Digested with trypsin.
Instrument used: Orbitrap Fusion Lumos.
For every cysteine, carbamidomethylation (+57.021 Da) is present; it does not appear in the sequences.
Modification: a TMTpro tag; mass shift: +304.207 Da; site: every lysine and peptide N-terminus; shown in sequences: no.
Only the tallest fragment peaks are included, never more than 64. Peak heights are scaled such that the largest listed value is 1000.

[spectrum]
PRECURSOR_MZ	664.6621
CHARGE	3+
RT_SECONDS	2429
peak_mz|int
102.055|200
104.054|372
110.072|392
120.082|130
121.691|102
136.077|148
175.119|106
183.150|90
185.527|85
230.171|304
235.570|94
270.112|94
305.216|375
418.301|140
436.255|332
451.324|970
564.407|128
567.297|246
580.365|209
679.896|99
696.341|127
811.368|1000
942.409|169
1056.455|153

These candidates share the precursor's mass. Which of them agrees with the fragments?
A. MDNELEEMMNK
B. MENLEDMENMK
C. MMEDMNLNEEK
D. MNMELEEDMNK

Candidate C.

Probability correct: 90%
Interpreted peaks: 811.368 [b4], 451.324 [y1], 305.216 [cleaved tag], 104.054 [M immonium], 436.255 [b1], 567.297 [b2], 580.365 [y2], 102.055 [E immonium], 942.409 [b5], 1056.455 [b6], 696.341 [b3]